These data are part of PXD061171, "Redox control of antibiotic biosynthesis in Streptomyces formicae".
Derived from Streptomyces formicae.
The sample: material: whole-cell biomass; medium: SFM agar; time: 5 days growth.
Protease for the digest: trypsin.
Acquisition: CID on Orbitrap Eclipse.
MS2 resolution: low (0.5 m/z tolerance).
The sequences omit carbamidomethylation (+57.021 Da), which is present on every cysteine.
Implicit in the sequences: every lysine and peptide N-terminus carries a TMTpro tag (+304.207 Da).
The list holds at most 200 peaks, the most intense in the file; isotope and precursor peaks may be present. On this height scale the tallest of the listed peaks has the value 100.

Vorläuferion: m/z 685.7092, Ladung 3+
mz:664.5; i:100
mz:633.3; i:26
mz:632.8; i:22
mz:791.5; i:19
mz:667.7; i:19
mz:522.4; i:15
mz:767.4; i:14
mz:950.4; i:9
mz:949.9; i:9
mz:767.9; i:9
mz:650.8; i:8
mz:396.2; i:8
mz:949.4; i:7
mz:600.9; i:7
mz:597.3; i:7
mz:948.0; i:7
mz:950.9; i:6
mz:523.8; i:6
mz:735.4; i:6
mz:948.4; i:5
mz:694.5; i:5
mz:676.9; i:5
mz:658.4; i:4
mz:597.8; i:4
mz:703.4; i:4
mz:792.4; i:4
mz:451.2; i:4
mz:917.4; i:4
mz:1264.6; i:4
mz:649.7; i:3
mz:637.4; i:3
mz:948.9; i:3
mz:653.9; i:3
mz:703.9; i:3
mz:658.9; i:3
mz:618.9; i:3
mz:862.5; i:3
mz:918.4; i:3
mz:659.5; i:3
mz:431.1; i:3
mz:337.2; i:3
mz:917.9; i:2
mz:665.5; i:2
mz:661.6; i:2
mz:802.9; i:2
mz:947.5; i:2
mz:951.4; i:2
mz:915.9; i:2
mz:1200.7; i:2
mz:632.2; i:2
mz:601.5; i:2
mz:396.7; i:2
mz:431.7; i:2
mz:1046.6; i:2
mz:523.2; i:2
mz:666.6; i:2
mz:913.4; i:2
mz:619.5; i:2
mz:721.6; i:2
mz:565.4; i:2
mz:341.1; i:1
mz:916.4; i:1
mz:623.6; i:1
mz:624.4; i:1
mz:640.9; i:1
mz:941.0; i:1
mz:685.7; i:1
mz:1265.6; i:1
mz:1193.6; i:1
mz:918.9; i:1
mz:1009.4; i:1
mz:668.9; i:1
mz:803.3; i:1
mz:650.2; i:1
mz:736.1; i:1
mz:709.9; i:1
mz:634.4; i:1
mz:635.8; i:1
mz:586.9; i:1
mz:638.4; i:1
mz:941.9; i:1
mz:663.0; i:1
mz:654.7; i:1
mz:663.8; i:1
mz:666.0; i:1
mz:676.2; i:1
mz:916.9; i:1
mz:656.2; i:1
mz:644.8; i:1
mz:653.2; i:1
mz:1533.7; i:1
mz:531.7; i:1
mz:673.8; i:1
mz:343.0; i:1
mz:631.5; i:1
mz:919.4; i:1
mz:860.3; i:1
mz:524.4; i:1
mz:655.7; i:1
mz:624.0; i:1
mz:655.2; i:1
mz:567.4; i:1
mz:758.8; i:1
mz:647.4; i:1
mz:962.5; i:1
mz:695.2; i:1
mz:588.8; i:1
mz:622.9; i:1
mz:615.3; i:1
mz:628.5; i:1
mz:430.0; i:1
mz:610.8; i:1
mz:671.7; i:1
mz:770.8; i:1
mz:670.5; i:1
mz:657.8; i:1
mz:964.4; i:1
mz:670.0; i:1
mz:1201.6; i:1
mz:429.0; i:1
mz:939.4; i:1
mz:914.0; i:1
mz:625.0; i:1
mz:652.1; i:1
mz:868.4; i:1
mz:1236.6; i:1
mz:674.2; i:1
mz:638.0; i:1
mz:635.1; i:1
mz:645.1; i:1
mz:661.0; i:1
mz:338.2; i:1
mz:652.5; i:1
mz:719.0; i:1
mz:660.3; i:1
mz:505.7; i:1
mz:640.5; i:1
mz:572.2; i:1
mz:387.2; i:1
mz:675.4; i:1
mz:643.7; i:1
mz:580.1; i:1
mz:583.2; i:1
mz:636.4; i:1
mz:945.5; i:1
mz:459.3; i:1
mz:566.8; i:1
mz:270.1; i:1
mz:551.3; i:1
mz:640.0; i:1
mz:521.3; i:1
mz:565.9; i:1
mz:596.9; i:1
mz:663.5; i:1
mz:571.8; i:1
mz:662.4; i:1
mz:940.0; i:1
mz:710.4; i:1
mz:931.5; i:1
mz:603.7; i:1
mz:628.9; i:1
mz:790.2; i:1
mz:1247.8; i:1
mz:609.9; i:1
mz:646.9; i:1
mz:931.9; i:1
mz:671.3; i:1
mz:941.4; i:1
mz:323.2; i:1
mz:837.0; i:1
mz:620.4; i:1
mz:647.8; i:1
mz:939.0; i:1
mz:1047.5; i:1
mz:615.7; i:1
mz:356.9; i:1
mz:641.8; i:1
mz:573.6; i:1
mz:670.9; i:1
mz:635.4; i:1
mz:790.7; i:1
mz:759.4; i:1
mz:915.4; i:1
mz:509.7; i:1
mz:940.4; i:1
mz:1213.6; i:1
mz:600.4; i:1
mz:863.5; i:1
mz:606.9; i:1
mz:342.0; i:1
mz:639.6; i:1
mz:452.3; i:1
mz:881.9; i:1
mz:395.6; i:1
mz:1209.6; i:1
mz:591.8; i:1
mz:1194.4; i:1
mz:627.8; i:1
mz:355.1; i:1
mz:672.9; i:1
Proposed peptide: RLTGNAEM[Oxidation]APGDAK 0.99
Formula: C74[13C]14H149N21[15N]4O28S; Monoisotopic mass: 2054.1076 Da; Intensity explained: 26%; Protein: Large ribosomal subunit protein bL35 (rpmI, A0A291Q4M3); Residues: 43-56; Species: Streptomyces formicae; Neutral mass: 2054.106 Da
Peak labels:
m/z 451.2: y1
m/z 522.4: y2
m/z 637.4: y3
m/z 694.5: y4
m/z 791.5: y5
m/z 396.2: y5++
m/z 862.5: y6
m/z 917.4: b6
m/z 523.8: b7++
m/z 597.3: b8++
m/z 1264.6: b9
m/z 633.3: b9++
m/z 767.4: b12++
m/z 802.9: b13++
m/z 658.4: b3-NH3
m/z 452.3: y1 iso1
m/z 523.2: y2 iso1
m/z 792.4: y5 iso1
m/z 863.5: y6 iso1
m/z 1265.6: b9 iso1